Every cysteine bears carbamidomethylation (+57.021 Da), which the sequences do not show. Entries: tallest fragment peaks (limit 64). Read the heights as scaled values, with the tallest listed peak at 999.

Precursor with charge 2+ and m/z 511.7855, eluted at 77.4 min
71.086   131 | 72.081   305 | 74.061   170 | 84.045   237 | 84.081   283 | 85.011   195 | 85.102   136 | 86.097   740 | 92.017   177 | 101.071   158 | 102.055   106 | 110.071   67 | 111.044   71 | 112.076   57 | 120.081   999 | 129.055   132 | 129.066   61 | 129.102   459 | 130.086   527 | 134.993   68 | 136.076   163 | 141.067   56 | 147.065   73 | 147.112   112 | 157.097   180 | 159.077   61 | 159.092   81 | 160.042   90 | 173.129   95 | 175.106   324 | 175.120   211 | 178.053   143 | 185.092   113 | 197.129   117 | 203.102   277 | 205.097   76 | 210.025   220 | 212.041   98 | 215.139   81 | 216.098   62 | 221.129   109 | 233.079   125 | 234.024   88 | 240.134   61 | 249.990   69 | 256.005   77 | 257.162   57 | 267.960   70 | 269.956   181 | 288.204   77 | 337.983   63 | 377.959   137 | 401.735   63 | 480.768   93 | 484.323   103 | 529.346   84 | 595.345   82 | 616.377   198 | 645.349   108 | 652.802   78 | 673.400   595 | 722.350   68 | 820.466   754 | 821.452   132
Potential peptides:
* TTFGSQILR 99%
Modifications: none
Theoretical neutral mass: 1021.5556 Da
Precursor mass error: +0.8 ppm
Share of listed intensity explained: 46%
Bond coverage: 6 of 8
Precursor neutral mass: 1021.556 Da
Order not fixed by the main ion series: Q6-I7
Interpreted peaks:
a1 74.061
Imm-Q-17 84.045
Imm-L/I 86.097
Imm-Q 101.071
Imm-F 120.081
a2 175.106
y1 175.120
b2-18 185.092
b2 203.102
int. FG 205.097
int. SQ 216.098
y2 288.204
y7-18(2+) 401.735
y4 529.346
y5 616.377
y6 673.400
y7 820.466

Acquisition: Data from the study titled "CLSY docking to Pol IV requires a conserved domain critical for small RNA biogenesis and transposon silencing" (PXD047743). Species of origin: Arabidopsis thaliana. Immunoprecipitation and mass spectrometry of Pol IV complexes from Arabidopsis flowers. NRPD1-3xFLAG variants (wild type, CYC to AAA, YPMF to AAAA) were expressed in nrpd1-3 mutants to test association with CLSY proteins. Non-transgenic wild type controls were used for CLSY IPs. Recorded for this sample: material: flowers, immunoprecipitated. The protease here was trypsin. Spectrometer: Q Exactive.